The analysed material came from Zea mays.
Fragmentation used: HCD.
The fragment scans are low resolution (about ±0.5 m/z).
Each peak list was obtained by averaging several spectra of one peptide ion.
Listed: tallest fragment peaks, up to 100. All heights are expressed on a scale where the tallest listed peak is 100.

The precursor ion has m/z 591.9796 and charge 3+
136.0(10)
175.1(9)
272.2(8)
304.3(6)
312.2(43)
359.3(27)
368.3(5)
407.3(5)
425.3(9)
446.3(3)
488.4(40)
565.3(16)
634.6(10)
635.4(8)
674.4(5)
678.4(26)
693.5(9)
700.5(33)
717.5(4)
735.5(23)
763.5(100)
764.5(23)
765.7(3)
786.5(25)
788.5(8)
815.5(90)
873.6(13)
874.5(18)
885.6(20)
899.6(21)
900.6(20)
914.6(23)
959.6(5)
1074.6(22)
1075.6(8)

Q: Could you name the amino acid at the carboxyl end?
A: R = arginine.

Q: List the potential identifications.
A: VHGLGGGGGAPVDIVESPR (prob. 99%)

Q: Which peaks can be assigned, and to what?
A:
175.1	y1
272.2	y2
359.3	y3
407.3	b4
446.3	b5-H2O
488.4	y4
674.4	b9-H2O
700.5	y6
735.5	a10
763.5	b10
764.5	b10 isotope
815.5	y7
914.6	y8
959.6	b12
1074.6	b13
1075.6	b13 isotope

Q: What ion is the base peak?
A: m/z 763.5 is due to b10, that is, the first 10 residues (VHGLGGGGGA), charge 1+.

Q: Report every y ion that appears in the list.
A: y1, y2, y3, y4, y6, y7 and y8.